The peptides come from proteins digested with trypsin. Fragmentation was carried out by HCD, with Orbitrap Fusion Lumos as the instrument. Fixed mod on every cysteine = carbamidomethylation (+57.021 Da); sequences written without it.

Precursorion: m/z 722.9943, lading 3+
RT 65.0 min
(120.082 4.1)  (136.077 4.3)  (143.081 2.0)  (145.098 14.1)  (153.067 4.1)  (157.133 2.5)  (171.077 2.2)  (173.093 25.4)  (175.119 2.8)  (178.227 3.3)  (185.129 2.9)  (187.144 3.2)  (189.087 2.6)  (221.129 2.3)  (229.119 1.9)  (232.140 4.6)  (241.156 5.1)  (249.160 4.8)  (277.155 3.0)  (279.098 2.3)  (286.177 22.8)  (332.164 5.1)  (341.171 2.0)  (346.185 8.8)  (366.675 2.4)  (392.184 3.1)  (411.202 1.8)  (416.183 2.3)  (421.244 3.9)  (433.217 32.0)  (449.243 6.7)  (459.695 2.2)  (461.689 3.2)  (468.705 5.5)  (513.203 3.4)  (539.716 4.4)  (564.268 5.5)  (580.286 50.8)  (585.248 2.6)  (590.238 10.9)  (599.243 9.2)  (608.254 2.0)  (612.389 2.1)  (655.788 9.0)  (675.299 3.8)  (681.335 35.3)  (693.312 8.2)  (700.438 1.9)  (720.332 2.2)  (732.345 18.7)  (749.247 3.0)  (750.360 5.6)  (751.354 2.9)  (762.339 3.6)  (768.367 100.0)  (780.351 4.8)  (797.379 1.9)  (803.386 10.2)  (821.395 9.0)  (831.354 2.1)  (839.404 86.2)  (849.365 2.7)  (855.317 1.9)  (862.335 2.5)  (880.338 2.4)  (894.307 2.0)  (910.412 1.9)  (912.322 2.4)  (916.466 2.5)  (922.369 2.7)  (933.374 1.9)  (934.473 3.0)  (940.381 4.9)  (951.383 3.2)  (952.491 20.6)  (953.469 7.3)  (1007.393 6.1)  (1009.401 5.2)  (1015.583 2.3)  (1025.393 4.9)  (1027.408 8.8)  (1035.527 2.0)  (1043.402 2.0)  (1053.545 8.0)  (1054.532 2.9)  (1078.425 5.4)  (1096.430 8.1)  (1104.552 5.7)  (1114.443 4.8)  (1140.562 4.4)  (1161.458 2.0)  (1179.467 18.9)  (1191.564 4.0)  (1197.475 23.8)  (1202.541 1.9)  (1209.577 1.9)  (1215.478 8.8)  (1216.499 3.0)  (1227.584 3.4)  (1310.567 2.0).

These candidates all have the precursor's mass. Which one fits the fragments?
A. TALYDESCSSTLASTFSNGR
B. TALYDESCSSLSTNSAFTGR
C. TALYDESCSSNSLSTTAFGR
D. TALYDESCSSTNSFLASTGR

Option A: TALYDESCSSTLASTFSNGR. Matched b and y ions by option: 22 for A, 14 for B, 14 for C and 16 for D.

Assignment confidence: 0.99
Annotation: 175.119 y1+; 232.140 y2+; 346.185 y3+; 433.217 y4+; 580.286 y5+; 681.335 y6+; 341.171 y6++; 768.367 y7+; 839.404 y8+; 952.491 y9+; 1053.545 y10+; 1140.562 y11+; 173.093 b2+; 286.177 b3+; 449.243 b4+; 564.268 b5+; 693.312 b6+; 780.351 b7+; 940.381 b8+; 1027.408 b9+; 1114.443 b10+; 1215.478 b11+; 332.164 y6-H2O++; 750.360 y7-H2O+; 821.395 y8-H2O+; 411.202 y8-H2O++; 934.473 y9-H2O+; 1035.527 y10-H2O+; 1209.577 y12-H2O+; 675.299 b6-H2O+; 762.339 b7-H2O+; 922.369 b8-H2O+; 1009.401 b9-H2O+; 1096.430 b10-H2O+; 1197.475 b11-H2O+; 1310.567 b12-H2O+; 145.098 a2+; 421.244 a4+; 157.133 int. AL-CO; 171.077 int. ST-H2O; 185.129 int. AL; 189.087 int. ST; 249.160 int. LY-CO; 277.155 int. LY; 279.098 int. YD; 392.184 int. LYD; 120.082 Imm-F; 136.077 Imm-Y